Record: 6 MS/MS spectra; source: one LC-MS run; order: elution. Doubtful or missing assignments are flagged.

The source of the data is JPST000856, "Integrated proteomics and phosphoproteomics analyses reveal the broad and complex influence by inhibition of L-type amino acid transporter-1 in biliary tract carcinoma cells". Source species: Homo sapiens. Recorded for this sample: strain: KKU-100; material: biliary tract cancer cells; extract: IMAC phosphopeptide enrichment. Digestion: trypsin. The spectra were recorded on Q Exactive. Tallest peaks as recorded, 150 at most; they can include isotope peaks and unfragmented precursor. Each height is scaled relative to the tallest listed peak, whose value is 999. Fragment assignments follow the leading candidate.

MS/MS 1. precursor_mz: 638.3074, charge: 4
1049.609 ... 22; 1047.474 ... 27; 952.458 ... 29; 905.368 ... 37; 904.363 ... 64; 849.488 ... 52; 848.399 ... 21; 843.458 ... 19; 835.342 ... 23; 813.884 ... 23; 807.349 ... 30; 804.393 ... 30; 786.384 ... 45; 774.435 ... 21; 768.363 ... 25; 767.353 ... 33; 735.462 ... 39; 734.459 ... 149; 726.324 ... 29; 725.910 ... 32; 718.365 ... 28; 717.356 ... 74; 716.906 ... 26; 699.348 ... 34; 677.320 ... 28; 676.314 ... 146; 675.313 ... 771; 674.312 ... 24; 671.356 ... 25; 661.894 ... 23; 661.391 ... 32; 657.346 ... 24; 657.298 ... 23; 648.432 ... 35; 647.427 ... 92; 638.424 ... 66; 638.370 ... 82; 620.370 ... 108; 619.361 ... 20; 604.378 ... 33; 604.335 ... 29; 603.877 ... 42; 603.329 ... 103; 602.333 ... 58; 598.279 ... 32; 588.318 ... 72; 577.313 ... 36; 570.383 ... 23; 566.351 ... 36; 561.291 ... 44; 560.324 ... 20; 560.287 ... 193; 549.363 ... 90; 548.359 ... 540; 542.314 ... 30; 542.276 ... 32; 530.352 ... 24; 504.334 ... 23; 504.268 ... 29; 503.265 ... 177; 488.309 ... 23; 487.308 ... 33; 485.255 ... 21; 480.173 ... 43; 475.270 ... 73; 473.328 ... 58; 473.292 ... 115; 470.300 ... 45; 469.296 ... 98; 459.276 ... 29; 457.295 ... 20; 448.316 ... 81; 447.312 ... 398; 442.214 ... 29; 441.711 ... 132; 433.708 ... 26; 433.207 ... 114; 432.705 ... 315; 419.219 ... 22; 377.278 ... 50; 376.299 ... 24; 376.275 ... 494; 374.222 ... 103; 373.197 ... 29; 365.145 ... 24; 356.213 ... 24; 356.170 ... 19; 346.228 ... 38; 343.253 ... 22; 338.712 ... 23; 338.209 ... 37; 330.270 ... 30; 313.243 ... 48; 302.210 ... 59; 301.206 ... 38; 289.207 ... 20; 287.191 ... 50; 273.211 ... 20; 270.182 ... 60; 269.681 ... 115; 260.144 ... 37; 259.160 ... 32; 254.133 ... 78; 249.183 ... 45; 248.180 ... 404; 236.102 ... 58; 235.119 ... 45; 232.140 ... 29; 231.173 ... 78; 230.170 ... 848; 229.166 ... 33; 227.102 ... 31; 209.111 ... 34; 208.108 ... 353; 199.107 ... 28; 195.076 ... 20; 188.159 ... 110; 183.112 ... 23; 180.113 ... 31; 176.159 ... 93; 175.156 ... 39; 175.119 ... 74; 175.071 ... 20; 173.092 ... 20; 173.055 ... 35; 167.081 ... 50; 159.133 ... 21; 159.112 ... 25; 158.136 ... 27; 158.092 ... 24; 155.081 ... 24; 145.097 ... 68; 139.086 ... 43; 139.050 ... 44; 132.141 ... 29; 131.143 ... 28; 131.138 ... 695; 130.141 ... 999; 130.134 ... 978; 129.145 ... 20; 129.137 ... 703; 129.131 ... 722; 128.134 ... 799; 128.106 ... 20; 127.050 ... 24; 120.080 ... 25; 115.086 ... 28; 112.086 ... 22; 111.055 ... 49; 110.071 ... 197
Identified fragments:
376.275	y1 +K(tmt)
447.312	y2 +A
548.359	y3 +T
647.427	y4 +V
734.459	y5 +S
849.488	y6 +N(deam)
603.877	y7^2 +K(tmt)
661.391	y8^2 +D
725.910	y9^2 +E
774.435	y10^2 +P
287.191	b1 +(tmt)-G
374.222	b2 +S
503.265	b3 +E
560.287	b4 +G
675.313	b5 +D
835.342	b6 +C(cam)
530.352	y3-H2O
716.906	y9-H2O^2
356.213	b2-H2O
485.255	b3-H2O
542.276	b4-H2O
657.298	b5-H2O
904.363	b7-H3PO4
346.228	a2
475.270	a3
807.349	a6
145.097	internal TA-CO
155.081	internal TA-H2O
173.055	internal GD
173.092	internal TA
199.107	internal PE-CO
227.102	internal PE
473.292	internal DK(tmt)
542.314	internal K(tmt)N(deam)S-H2O
560.324	internal K(tmt)N(deam)S
588.318	internal DK(tmt)N(deam)
602.333	internal EDK(tmt)
717.356	internal EDK(tmt)N(deam)
230.170	tag ion
128.134	reporter
129.131	reporter
129.137	reporter
129.145	reporter
130.134	reporter
130.141	reporter
131.138	reporter
131.143	reporter
132.141	reporter+i
231.173	tag ion+i
377.278	y1+i
448.316	y2+i
504.268	b3+i
549.363	y3+i
561.291	b4+i
604.378	y7^2+i
648.432	y4+i
661.894	y8^2+i
676.314	b5+i
677.320	b5+2i
718.365	internal EDK(tmt)N(deam)+i
735.462	y5+i
905.368	b7-H3PO4+i
Proposed sequence: (tmt)-GSEGDC(cam)S(ph)PEDK(tmt)N(deam)SVTAK(tmt) as its M+1 isotope
Confidence in the match: fairly confident, 90%
Source protein: G patch domain-containing protein 8 (GPATCH8, Q9UKJ3)

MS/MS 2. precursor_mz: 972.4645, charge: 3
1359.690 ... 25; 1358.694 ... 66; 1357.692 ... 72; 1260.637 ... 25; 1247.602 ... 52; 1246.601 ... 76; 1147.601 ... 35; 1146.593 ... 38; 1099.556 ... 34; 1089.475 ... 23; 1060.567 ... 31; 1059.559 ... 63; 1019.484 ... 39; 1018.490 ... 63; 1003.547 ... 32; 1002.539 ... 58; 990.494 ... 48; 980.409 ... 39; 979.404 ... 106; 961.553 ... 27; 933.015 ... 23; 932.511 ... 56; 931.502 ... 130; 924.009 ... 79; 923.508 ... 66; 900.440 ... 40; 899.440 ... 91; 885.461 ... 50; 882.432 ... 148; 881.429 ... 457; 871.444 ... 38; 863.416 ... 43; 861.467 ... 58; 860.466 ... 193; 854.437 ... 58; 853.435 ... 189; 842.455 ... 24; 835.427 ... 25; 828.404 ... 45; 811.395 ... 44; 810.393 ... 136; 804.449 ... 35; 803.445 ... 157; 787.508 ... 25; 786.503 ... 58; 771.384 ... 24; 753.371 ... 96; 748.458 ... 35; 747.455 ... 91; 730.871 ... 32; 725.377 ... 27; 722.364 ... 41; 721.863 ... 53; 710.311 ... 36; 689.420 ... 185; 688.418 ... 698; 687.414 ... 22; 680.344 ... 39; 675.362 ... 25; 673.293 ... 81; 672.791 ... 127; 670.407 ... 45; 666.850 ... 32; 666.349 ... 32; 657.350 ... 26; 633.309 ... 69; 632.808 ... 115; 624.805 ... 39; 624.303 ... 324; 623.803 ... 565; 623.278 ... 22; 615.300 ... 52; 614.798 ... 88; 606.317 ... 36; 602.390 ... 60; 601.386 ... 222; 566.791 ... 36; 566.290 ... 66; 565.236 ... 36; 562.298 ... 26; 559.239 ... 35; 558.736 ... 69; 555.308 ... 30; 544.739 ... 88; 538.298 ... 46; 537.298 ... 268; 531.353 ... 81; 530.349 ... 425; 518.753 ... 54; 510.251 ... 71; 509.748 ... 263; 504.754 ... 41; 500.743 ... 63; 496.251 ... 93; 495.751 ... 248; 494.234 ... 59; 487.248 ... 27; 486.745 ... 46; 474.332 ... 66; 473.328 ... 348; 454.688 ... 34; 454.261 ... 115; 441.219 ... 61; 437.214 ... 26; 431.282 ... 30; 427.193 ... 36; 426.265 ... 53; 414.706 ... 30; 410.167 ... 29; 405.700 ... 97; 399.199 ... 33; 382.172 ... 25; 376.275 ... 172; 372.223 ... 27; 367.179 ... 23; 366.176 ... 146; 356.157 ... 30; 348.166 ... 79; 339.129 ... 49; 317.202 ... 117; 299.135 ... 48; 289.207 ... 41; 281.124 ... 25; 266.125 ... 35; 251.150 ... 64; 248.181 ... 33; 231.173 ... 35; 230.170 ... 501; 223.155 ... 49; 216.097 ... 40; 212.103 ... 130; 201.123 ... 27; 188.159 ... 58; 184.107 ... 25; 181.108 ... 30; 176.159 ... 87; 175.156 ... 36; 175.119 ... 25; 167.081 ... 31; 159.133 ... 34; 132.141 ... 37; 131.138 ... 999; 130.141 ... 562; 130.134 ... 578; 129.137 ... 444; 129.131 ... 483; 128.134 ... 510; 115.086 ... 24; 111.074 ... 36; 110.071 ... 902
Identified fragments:
376.275	y1 +K(tmt)
473.328	y2 +P
530.349	y3 +G
601.386	y4 +A
688.418	y5 +S
803.445	y6 +N(deam)
860.466	y7 +G
931.502	y8 +A
1002.539	y9 +A
1059.559	y10 +G
1146.593	y11 +S
1260.637	y12 +N
1357.692	y13 +P
317.202	b1 +(tmt)-S
454.261	b2 +H
555.308	b3 +T
454.688	b6^2 +S(ph)EG
979.404	b7 +A
558.736	b8^2 +H
672.791	b10^2 +LD
670.407	y5-H2O
842.455	y7-H2O
537.298	b3-H2O
753.371	b5-H3PO4
810.393	b6-H3PO4
405.700	b6-H3PO4^2
881.429	b7-H3PO4
441.219	b7-H3PO4^2
1018.490	b8-H3PO4
509.748	b8-H3PO4^2
566.290	b9-H3PO4^2
1246.601	b10-H3PO4
623.803	b10-H3PO4^2
680.344	b11-H3PO4^2
730.871	b12-H3PO4^2
289.207	a1
426.265	a2
184.107	internal PN-CO
212.103	internal PN
216.097	internal SGA
223.155	internal HL-CO
251.150	internal HL
266.125	internal GAH
281.124	internal PNS-H2O
299.135	internal PNS
356.157	internal PNSG
366.176	internal HLD
427.193	internal PNSGA
437.214	internal AHLD
110.071	Imm-H
230.170	tag ion
128.134	reporter
129.131	reporter
129.137	reporter
130.134	reporter
130.141	reporter
131.138	reporter
111.074	Imm-H+i
132.141	reporter+i
231.173	tag ion+i
367.179	internal HLD+i
474.332	y2+i
510.251	b8-H3PO4^2+i
531.353	y3+i
538.298	b3-H2O+i
559.239	b8^2+i
566.791	b9-H3PO4^2+i
602.390	y4+i
624.303	b10-H3PO4^2+i
624.805	b10-H3PO4^2+2i
673.293	b10^2+i
689.420	y5+i
804.449	y6+i
811.395	b6-H3PO4+i
861.467	y7+i
882.432	b7-H3PO4+i
932.511	y8+i
980.409	b7+i
1003.547	y9+i
1060.567	y10+i
1147.601	y11+i
1247.602	b10-H3PO4+i
1358.694	y13+i
1359.690	y13+2i
Proposed sequence: (tmt)-SHTS(ph)EGAHLDITPNSGAAGN(deam)SAGPK(tmt)
Confidence in the match: fairly confident, 90%
Source protein: Protein NDRG1 (NDRG1, Q92597)

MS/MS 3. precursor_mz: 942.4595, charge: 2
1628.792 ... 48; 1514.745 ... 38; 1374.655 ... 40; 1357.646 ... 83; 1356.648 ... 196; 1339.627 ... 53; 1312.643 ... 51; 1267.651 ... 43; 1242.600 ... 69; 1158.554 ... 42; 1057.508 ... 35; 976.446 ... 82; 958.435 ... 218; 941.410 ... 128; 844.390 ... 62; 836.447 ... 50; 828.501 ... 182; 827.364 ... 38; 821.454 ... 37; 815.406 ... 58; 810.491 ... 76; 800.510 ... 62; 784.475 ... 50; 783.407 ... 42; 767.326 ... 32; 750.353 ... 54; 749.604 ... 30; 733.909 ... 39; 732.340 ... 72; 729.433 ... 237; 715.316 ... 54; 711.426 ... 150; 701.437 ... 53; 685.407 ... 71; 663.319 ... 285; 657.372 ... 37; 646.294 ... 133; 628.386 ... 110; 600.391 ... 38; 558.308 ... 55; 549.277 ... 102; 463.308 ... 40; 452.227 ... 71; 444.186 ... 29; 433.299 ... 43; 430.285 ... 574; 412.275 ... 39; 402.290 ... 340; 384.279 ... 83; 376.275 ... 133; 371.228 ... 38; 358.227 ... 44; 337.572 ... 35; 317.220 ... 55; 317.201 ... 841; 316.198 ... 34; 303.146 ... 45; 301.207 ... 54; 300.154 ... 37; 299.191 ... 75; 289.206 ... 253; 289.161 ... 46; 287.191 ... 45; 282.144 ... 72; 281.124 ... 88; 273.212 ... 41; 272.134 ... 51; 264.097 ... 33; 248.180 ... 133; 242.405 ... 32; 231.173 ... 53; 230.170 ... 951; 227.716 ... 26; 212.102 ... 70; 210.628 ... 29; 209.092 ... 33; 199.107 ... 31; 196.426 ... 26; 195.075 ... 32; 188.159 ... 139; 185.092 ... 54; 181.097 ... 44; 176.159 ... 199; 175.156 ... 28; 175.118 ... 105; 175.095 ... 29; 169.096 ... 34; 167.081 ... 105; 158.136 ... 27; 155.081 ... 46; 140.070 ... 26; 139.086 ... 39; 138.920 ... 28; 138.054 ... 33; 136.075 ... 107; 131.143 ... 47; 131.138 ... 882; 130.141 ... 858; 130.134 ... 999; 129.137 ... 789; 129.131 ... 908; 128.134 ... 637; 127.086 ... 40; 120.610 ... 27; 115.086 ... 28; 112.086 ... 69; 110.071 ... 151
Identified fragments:
289.161	y2 +RN
452.227	y3 +Y
663.319	y5 +PN
317.201	b1 +(tmt)-S
430.285	b2 +L
628.386	b4 +PT
729.433	b5 +T
828.501	b6 +V
272.134	y2-NH3
646.294	y5-NH3
732.340	y6-H3PO4
958.435	y8-H3PO4
1057.508	y9-H3PO4
1158.554	y10-H3PO4
1356.648	y12-H3PO4
412.275	b2-H2O
711.426	b5-H2O
810.491	b6-H2O
289.206	a1
402.290	a2
600.391	a4
701.437	a5
800.510	a6
181.097	internal PT-H2O
199.107	internal PT
212.102	internal PN
282.144	internal PTT-H2O
300.154	internal PTT
112.086	Imm-R-NH3
136.075	Imm-Y
230.170	tag ion
128.134	reporter
129.131	reporter
129.137	reporter
130.134	reporter
130.141	reporter
131.138	reporter
131.143	reporter
231.173	tag ion+i
1357.646	y12-H3PO4+i
Proposed sequence: (tmt)-SLPTTVPES(ph)PNYRN
Confidence in the match: confident, 99%
Source protein: La-related protein 1 (LARP1, Q6PKG0)

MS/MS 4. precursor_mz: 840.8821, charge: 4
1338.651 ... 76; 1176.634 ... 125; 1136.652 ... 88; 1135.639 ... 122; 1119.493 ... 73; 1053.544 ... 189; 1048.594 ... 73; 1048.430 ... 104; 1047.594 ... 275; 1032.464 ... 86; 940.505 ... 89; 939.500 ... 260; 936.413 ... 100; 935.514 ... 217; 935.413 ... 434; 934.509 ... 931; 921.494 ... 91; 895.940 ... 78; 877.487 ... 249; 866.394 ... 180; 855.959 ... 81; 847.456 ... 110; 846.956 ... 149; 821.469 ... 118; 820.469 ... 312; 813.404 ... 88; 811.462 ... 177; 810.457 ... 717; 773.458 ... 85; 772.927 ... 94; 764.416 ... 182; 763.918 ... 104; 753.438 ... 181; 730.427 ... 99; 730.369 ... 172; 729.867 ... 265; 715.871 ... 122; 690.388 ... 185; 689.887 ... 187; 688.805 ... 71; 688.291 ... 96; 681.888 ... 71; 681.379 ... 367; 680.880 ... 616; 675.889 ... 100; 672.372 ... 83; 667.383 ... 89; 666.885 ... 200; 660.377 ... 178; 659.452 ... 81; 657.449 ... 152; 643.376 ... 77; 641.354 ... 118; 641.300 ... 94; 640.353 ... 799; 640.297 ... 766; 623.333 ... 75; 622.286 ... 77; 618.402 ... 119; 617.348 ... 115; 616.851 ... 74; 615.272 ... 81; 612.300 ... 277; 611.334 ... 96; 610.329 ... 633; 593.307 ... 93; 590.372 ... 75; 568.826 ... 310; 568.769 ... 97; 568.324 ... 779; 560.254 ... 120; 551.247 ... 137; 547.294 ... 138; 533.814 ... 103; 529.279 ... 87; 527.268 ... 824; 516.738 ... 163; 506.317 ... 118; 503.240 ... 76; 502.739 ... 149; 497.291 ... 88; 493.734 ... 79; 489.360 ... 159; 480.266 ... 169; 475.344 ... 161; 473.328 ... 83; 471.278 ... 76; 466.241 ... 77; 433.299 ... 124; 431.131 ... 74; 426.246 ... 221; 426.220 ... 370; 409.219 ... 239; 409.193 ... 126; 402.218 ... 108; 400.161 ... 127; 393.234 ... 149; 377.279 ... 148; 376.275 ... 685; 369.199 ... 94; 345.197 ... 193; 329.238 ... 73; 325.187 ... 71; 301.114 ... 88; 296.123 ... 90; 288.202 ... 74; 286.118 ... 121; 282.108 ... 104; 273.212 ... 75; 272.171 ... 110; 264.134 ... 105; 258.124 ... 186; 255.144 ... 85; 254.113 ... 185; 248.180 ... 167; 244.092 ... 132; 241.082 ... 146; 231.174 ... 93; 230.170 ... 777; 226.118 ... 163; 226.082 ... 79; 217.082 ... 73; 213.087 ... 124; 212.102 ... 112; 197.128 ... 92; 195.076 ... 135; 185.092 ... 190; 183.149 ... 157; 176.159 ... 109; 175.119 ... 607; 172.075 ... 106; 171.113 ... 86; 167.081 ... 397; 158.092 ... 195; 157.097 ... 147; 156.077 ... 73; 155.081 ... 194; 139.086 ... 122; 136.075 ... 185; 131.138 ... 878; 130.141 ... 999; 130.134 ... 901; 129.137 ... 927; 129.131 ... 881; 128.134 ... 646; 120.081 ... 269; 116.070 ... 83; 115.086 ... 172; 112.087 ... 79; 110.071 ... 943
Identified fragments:
175.119	y1 +R
369.199	y3 +GH
426.220	y4 +G
527.268	y5 +T
264.134	y5^2
640.353	y6 +L
753.438	y7 +L
810.457	y8 +G
939.500	y9 +E
1053.544	y10 +N
345.197	b1 +(tmt)-D
547.294	b3 +TT
660.377	b4 +L
773.458	b5 +I
533.814	b7^2 +RH
729.867	b10^2 +S(ph)PQ
158.092	y1-NH3
409.193	y4-NH3
921.494	y9-H2O
529.279	b3-H2O
1135.639	b8-H3PO4
568.324	b8-H3PO4^2
616.851	b9-H3PO4^2
680.880	b10-H3PO4^2
772.927	b12-H3PO4^2
813.404	b12-NH3^2
301.114	internal NEG
110.071	Imm-H
112.087	Imm-R-NH3
120.081	Imm-F
230.170	tag ion
128.134	reporter
129.131	reporter
129.137	reporter
130.134	reporter
130.141	reporter
131.138	reporter
231.174	tag ion+i
568.826	b8-H3PO4^2+i
641.354	y6+i
681.379	b10-H3PO4^2+i
730.369	b10^2+i
811.462	y8+i
940.505	y9+i
1136.652	b8-H3PO4+i
Proposed sequence: (tmt)-DTTLIRHS(ph)PQPSPSS(ph)S(ph)FNEGLLTGGHR
Confidence in the match: doubtful, 25%
Other contenders: (tmt)-DTTLIRHS(ph)PQPSPS(ph)S(ph)SFNEGLLTGGHR [doubtful, 25%]; (tmt)-DTTLIRHS(ph)PQPSPS(ph)SS(ph)FNEGLLTGGHR [doubtful, 15%]; (tmt)-DTTLIRHS(ph)PQPS(ph)PS(ph)SSFNEGLLTGGHR [doubtful, 10%]

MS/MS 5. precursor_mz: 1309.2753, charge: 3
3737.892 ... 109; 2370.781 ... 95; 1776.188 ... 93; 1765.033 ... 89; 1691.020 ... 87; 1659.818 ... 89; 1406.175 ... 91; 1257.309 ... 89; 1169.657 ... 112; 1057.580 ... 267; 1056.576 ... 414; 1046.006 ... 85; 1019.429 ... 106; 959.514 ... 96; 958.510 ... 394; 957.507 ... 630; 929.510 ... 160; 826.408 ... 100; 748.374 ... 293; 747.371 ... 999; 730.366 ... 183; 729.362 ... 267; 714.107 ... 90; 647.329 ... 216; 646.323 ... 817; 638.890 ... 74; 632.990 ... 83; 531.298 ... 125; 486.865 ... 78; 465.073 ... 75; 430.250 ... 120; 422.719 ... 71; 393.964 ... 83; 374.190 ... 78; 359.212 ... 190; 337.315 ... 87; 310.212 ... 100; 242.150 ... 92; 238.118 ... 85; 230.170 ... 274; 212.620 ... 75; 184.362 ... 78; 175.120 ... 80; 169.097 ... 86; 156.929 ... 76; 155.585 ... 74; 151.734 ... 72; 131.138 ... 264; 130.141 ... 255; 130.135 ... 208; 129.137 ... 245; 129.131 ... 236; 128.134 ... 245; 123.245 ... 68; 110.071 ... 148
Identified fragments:
359.212	b1 +(tmt)-E
430.250	b2 +A
531.298	b3 +T
646.323	b4 +D
747.371	b5 +T
957.507	b7 +PI
1056.576	b8 +V
1169.657	b9 +I
1019.429	y9-H3PO4
729.362	b5-H2O
826.408	b6-H2O
929.510	a7
169.097	internal PA
242.150	internal IQ
310.212	internal PIV
110.071	Imm-H
230.170	tag ion
128.134	reporter
129.131	reporter
129.137	reporter
130.135	reporter
130.141	reporter
131.138	reporter
647.329	b4+i
730.366	b5-H2O+i
748.374	b5+i
958.510	b7+i
959.514	b7+2i
1057.580	b8+i
Proposed sequence: (tmt)-EATDTPIVIQPASATETTQLTADSHPS(ph)YHTDGFN as its M+1 isotope
Confidence in the match: tentative, 40%
Other contenders: (tmt)-EATDTPIVIQPASATETTQLTADSHPSYHT(ph)DGFN as its M+1 isotope [doubtful, 30%]

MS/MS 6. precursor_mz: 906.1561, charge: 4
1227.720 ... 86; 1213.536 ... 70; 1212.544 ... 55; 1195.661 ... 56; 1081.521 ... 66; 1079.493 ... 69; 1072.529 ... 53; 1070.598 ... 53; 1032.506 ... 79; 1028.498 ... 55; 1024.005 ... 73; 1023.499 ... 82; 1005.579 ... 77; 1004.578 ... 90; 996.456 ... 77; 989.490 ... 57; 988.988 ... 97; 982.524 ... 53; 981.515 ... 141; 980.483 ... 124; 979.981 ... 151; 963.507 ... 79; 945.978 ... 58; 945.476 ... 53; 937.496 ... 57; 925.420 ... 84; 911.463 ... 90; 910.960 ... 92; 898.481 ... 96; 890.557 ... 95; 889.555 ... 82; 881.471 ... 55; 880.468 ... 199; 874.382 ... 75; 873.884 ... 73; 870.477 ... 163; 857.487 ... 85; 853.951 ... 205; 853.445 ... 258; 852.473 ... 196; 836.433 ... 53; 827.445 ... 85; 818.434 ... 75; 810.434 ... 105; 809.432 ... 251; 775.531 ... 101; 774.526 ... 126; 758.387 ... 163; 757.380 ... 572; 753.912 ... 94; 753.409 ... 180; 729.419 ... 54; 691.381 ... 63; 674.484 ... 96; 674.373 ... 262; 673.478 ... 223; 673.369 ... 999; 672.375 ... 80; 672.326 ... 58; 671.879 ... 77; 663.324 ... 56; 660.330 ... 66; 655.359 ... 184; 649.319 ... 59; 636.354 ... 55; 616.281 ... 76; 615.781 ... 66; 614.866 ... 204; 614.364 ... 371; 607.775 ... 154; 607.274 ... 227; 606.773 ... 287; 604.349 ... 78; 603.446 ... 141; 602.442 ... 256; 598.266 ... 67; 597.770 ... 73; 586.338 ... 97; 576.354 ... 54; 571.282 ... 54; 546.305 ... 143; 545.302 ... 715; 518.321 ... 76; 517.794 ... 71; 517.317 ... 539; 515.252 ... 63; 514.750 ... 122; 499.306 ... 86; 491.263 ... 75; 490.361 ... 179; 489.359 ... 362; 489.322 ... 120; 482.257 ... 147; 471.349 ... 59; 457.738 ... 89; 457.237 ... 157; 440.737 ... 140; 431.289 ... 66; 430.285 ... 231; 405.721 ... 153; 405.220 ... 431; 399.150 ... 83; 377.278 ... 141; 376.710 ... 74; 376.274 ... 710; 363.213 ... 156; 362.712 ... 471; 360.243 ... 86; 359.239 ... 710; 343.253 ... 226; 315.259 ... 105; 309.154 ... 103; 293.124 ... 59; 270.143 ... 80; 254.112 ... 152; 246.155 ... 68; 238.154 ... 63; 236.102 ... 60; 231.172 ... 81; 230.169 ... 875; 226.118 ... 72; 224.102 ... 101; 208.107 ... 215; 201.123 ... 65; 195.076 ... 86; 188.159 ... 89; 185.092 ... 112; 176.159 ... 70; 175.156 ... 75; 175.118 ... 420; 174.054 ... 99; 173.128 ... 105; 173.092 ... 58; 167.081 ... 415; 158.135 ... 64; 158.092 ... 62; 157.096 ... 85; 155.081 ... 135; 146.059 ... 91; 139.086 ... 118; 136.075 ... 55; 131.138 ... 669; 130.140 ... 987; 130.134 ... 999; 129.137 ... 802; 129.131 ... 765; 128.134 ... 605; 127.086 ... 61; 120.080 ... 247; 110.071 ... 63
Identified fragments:
175.118	y1 +R
246.155	y2 +A
359.239	y3 +L
545.302	y5 +AD
660.330	y6 +D
757.380	y7 +P
1227.720	y9 +K(tmt)L
614.364	y9^2
671.879	y10^2 +D
753.409	y11^2 +Y
853.445	y13^2 +AE
910.960	y14^2 +D
343.253	b1 +(tmt)-L
430.285	b2 +S
517.317	b3 +S
604.349	b4 +S
925.420	b7 +S(ph)PG
996.456	b8 +A
158.092	y1-NH3
457.237	y4-NH3
945.476	y15-H3PO4^2
988.988	y16-H3PO4^2
1032.506	y17-H3PO4^2
499.306	b3-H2O
586.338	b4-H2O
673.369	b5-H3PO4
827.445	b7-H3PO4
898.481	b8-H3PO4
1079.493	b9-H2O
315.259	a1
489.322	a3
576.354	a4
127.086	internal PG-CO
155.081	internal PG
157.096	internal PS-CO
167.081	internal PS-H2O
173.092	internal AT
173.128	internal TV-CO
185.092	internal PS
201.123	internal TV
226.118	internal PGA
399.150	internal PDAD
471.349	internal K(tmt)L
636.354	internal YDK(tmt)
136.075	Imm-Y
230.169	tag ion
128.134	reporter
129.131	reporter
129.137	reporter
130.134	reporter
130.140	reporter
131.138	reporter
231.172	tag ion+i
360.243	y3+i
431.289	b2+i
518.321	b3+i
546.305	y5+i
614.866	y9^2+i
672.375	y10^2+i
674.373	b5-H3PO4+i
753.912	y11^2+i
758.387	y7+i
853.951	y13^2+i
911.463	y14^2+i
945.978	y15-H3PO4^2+i
989.490	y16-H3PO4^2+i
Proposed sequence: (tmt)-LSSSS(ph)PGATVS(ph)PSSS(ph)DAEYDK(tmt)LPDADLAR
Confidence in the match: doubtful, 30%
Other contenders: (tmt)-LSSSS(ph)PGATVS(ph)PSS(ph)SDAEYDK(tmt)LPDADLAR [doubtful, 25%]; (tmt)-LSSSS(ph)PGAT(ph)VSPSSS(ph)DAEYDK(tmt)LPDADLAR [doubtful, 10%]; (tmt)-LSSSS(ph)PGAT(ph)VSPSS(ph)SDAEYDK(tmt)LPDADLAR [doubtful, 10%]